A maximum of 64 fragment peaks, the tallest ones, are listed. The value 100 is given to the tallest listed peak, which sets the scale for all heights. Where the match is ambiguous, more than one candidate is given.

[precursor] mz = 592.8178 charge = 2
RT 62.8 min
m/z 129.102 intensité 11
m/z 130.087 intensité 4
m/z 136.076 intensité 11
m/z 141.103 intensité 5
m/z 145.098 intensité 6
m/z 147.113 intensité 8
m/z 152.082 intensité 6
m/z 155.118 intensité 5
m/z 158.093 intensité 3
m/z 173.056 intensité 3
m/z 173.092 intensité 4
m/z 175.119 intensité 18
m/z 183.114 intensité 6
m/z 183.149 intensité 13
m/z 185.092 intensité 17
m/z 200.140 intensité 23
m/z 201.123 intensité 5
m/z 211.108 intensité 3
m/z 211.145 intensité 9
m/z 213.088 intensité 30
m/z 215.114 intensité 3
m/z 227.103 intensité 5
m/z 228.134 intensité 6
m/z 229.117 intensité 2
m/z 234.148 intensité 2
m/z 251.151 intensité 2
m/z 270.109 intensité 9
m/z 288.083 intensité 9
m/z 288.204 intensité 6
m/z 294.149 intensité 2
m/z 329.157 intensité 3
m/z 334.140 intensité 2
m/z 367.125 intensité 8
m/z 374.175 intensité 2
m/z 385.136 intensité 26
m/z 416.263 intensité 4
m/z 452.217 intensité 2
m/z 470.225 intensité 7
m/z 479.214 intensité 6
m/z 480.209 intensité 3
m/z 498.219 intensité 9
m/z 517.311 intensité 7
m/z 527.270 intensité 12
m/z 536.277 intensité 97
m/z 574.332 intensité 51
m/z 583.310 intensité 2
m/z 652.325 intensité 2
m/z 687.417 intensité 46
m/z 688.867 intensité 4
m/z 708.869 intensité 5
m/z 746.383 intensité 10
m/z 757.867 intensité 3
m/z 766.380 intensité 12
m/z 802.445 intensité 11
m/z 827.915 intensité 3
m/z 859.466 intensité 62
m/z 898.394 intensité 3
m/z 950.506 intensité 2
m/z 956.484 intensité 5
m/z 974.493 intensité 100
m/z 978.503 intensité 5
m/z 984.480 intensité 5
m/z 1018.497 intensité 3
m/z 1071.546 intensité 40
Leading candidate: IPDGDLGTQLR (prob. 99%)
Error: +1.1 ppm
Share of listed intensity explained: 76%
Bond coverage: 10 of 10
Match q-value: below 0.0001
Source protein: Eukaryotic translation initiation factor 5A (eIF5A, Q4F863)
Location: 117-127
Protein's organism: Bombyx mori
Observed mass: 1183.621 Da
Order not shown by the fragments: none
Ions assigned:
- 974.493: y9
- 536.277: y10^2+
- 859.466: y8
- 574.332: y5
- 687.417: y6
- 1071.546: y10
- 213.088: int. PD
- 385.136: int. PDGD
- 175.119: y1
- 185.092: int. PD-CO
- 183.149: a2
- 527.270: y10-H2O^2+
- 802.445: y7
- 211.145: b2
- 498.219: b5
- 270.109: int. PDG
- 288.083: int. DGD
- 517.311: y4
- 470.225: a5
- 288.204: y2
- 201.123: int. DL-CO
- 956.484: y9-H2O
- 416.263: y3
- 173.056: int. DG
- 480.209: b5-H2O
- 158.093: y1-NH3
- 229.117: int. DL

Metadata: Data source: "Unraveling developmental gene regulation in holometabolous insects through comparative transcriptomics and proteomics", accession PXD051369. The sample analysed here came from Bombyx mori. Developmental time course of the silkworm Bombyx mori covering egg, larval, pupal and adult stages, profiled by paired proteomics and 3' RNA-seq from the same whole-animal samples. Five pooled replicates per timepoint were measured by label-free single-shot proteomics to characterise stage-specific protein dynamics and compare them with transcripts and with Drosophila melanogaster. Conditions of this sample: material: whole animal; time: pupa, day 3 post-pupation; stage: pupa. Digestion of the proteins employed trypsin. Precursors were fragmented using HCD; instrument: Orbitrap Exploris 480.